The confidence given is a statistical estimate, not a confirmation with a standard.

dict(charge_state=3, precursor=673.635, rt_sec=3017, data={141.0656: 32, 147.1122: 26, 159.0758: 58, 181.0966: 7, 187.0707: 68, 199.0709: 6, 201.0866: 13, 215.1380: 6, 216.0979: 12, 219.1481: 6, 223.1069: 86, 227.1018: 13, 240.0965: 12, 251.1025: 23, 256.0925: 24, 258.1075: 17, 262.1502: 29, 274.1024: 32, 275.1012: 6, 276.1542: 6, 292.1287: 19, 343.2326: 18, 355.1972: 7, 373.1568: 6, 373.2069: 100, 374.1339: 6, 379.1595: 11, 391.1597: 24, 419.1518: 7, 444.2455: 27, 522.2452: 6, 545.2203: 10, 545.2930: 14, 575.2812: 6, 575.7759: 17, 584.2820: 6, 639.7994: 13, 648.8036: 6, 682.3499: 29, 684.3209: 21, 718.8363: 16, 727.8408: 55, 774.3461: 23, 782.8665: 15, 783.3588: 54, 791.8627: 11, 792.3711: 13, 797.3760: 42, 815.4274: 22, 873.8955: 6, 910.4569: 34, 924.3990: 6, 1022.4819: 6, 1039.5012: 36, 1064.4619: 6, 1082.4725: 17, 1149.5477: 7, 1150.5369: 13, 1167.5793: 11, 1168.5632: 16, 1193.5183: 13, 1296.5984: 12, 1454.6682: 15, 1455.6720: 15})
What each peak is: 147.11 y1 | 276.15 y2 | 373.21 y3 | 444.25 y4 | 545.29 y5 | 682.35 y6 | 797.38 y7 | 910.46 y8 | 1039.50 y9 | 584.28 y10++ | 1296.60 y11 | 648.80 y11++ | 684.32 y12++ | 1454.67 y13 | 727.84 y13++ | 791.86 y14++ | 187.07 b2 | 274.10 b3 | 355.20 y3-H2O | 1022.48 y9-NH3 | 1149.55 y10-H2O | 1150.54 y10-NH3 | 575.28 y10-H2O++ | 575.78 y10-NH3++ | 639.80 y11-H2O++ | 718.84 y13-H2O++ | 782.87 y14-H2O++ | 783.36 y14-NH3++ | 256.09 b3-H2O | 419.15 b4-H2O | 159.08 a2 | 201.09 internal AE | 216.10 internal QS | 223.11 internal SY-CO | 227.10 internal PE | 240.10 internal EQ-H2O | 251.10 internal SY | 258.11 internal EQ | 292.13 internal YQ | 379.16 internal SYQ | 792.37 y14++ 13C | 1455.67 y13 13C
Proposed peptides: {"GESYQSAEQEIDHTAPEK": "near certain"}
Mods: none
Elemental formula: C84H127N23O35
Calculated mass: 2017.8865 Da
Intensity explained: 78%
Bond coverage: 16 of 17
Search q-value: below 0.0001
From protein: Uncharacterized protein YLR257W (YLR257W, Q06146)
Residues: 195-212
Neutral mass: 2017.883 Da

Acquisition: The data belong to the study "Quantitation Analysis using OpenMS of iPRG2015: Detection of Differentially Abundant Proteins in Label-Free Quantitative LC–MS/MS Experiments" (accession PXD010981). The specimen is from Saccharomyces cerevisiae. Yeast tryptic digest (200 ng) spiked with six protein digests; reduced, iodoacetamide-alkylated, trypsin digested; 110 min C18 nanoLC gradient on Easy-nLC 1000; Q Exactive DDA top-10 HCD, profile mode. Proteins were proteolysed with trypsin. The spectra come from Q Exactive, and fragmentation was by HCD.